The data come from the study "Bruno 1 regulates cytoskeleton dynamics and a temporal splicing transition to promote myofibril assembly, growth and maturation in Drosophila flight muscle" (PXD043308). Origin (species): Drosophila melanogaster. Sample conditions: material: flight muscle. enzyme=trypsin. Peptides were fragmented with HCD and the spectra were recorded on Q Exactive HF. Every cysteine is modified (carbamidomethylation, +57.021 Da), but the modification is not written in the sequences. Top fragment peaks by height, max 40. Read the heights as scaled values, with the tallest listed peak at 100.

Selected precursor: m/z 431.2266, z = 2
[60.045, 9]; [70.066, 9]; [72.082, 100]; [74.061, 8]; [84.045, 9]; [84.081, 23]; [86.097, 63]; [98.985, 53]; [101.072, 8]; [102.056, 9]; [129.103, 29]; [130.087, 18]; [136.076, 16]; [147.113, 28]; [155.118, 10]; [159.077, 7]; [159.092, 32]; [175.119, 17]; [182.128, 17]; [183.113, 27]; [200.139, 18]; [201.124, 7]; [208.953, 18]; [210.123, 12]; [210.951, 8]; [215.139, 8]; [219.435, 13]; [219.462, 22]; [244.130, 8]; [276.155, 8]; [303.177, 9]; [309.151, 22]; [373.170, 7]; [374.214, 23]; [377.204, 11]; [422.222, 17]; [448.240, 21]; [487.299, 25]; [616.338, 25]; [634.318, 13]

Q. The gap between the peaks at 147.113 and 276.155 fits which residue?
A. Spacing 129.042 -> glutamate (E), residue mass 129.043.

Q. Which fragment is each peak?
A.
147.11 y1 +K
276.16 y2 +E
377.20 y3 +T
448.24 y4 +A
634.32 y5 +W
129.10 y1-H2O
130.09 y1-NH3
309.15 y5-NH3++
210.12 b2-H2O
101.07 a1
200.14 a2
422.22 prec-H2O++
72.08 imm. V
74.06 imm. T
84.05 imm. E-H2O
84.08 imm. K-NH3
102.06 imm. E
159.09 imm. W

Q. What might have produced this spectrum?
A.
1) QVWATEK (prob. 0.99)
Probably mixed in: SGVEIAGAR (2+), giving y1 175.12, b3 244.13, y3 303.18, b4 373.17, y4 374.21, y5 487.30, y6 616.34